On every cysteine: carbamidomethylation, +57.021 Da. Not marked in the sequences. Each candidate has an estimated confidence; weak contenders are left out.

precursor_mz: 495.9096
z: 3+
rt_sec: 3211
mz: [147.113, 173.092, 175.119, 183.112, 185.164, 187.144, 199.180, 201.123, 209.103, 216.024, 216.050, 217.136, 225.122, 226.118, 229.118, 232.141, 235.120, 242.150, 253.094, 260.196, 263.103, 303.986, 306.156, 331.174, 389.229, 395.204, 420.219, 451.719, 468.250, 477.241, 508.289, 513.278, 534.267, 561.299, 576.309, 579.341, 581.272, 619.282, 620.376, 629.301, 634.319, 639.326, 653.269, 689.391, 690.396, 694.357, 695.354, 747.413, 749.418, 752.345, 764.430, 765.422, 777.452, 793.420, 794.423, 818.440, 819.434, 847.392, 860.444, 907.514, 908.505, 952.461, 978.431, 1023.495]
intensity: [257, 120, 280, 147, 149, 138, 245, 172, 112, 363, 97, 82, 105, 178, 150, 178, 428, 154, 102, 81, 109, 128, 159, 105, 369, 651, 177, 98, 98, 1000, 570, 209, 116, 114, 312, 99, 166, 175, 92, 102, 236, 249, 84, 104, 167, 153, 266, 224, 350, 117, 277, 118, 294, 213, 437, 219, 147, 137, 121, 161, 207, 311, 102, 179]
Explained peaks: 175.119 is y1, 232.141 is y2, 395.204 is y3, 508.289 is y4, 639.326 is y5, 952.461 is y8, 1023.495 is y9, 629.301 is y11^2, 229.118 is b2, 534.267 is b5, 847.392 is b8, 978.431 is b9, 201.123 is a2, 306.156 is PHA internal, 619.282 is PHAPSE internal
Top candidate: IDPHAPSEMLYGR
Assignment confidence: 0.99
Next best: nothing close
Molecular formula: C65H100N18O20S
Calculated mass: 1484.7082 Da
Precursor error: -0.8 ppm
Bonds covered: 8 of 12
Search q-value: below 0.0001
From protein: Glutathione S-transferase LANCL1 (LANCL1, F1MVX2)
Location: 143-155
Measured neutral mass: 1484.707 Da
Probably mixed in: SQIHDIVLVGGSTR, 3+, precursor 494.61. Ions: 420.219 is y4, 477.241 is y5, 576.309 is y6, 581.272 is b5, 689.391 is y7, 793.420 is b7

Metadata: The sample derives from Bos taurus. Recorded for this sample: material: testes parenchyma. Protein cleavage by trypsin. The instrument was Q Exactive, and the fragmentation method was HCD.